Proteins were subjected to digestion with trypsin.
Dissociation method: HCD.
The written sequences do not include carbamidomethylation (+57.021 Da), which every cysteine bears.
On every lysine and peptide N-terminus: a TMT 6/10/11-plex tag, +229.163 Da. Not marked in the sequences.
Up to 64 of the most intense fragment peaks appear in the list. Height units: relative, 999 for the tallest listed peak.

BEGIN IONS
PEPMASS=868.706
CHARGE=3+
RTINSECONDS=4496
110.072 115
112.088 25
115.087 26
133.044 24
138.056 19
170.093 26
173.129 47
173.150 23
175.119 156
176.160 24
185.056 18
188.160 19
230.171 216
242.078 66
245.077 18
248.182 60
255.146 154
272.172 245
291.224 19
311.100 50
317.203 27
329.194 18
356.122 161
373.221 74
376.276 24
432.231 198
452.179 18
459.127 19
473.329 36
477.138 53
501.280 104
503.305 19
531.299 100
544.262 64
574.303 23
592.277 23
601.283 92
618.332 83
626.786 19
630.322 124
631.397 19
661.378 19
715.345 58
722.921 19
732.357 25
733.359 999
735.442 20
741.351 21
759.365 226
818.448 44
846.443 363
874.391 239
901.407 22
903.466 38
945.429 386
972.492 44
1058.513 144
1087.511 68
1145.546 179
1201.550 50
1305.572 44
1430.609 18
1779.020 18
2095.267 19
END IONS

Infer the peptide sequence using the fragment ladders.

Precursor neutral mass is 2603.096 Da (m/z 868.706, charge state 3+).

We read the y series from the C-terminus, starting from water plus a proton (19.018):
y1 175.119: +156.101 = R
y2 272.172: +97.053 = P
y3 373.221: +101.049 = T
y4 501.280: +128.059 = Q
y5 630.322: +129.042 = E
y6 759.365: +129.043 = E
y7 874.391: +115.026 = D
y8 945.429: +71.038 = A
y9 1058.513: +113.084 = L/I
y10 1145.546: +87.033 = S
y11 1305.572: +160.026 = C(+57.02)
Delta (MH+ - last y): 1298.53 = a gap of unknown composition

b ions in order from the N-terminus, measured from a proton (1.007):
b1 317.203: +316.196 = S with the terminal +229.16
b2 432.231: +115.028 = D
b3 531.299: +99.068 = V
b4 618.332: +87.033 = S
b5 733.359: +115.027 = D
b6 846.443: +113.084 = L/I
b7 903.466: +57.023 = G

Given the precursor mass, the b ion at 903.466 and the y ion at 1305.572 break bonds that are 396.07 apart: a gap of unknown composition

So far the sequence reads SDVSDLG[396.07 Da]CSLADEEQTPR, with masses in place of the unread parts. L is written for L/I.

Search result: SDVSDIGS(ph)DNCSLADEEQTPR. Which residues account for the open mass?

S(ph)DN accounts for the 396.07 gap (calc. 396.068).
Peptide mass: 2603.090 Da (calculated).

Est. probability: 99%
Fragment annotation: 112.088 is immonium R-NH3 | 133.044 is immonium C(cam) | 175.119 is y1+ | 230.171 is tag ion | 245.077 is DE internal | 255.146 is y2-NH3+ | 272.172 is y2+ | 317.203 is b1+ | 373.221 is y3+ | 432.231 is b2+ | 477.138 is DNCS internal | 501.280 is y4+ | 503.305 is a3+ | 531.299 is b3+ | 618.332 is b4+ | 630.322 is y5+ | 715.345 is b5-H2O+ | 733.359 is b5+ | 741.351 is y6-H2O+ | 759.365 is y6+ | 818.448 is a6+ | 846.443 is b6+ | 874.391 is y7+ | 903.466 is b7+ | 945.429 is y8+ | 972.492 is b8-H3PO4+ | 1058.513 is y9+ | 1087.511 is b9-H3PO4+ | 1145.546 is y10+ | 1201.550 is b10-H3PO4+ | 1305.572 is y11+